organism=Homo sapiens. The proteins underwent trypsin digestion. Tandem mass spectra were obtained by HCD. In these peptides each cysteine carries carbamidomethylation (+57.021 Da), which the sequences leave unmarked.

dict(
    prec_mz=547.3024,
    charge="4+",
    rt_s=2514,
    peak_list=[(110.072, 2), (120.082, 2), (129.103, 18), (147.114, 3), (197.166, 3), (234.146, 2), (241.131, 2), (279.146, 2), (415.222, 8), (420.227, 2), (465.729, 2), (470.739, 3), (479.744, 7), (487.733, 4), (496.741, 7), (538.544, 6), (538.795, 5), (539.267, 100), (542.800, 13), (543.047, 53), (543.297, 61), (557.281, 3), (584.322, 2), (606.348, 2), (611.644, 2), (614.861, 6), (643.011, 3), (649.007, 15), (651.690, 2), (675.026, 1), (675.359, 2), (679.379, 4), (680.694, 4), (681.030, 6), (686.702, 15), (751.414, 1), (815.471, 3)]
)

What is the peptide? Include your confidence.
* KILNLRVFEDESGKHWSK 99%

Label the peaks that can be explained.
immonium H = 110.072; immonium F = 120.082; y1-H2O+ = 129.103; y1+ = 147.114; y2+ = 234.146; y4++ = 279.146; y7++ = 415.222; y3+ = 420.227; y8-H2O++ = 470.739; y8++ = 479.744; p-H2O++++ = 542.800; p-NH3++++ = 543.047; p-NH3++++ M+1 = 543.297; b10-NH3++ = 606.348; b10++ = 614.861; y16+++ = 649.007; b16+++ = 651.690; b11++ = 679.379; b17+++ = 680.694; b17+++ M+1 = 681.030; y17+++ = 686.702; b13++ = 751.414

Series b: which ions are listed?
b10, b11, b13, b16 and b17.

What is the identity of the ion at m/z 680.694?
m/z 680.694, ion b17+++, the first 17 residues (KILNLRVFEDESGKHWS), charge 3+.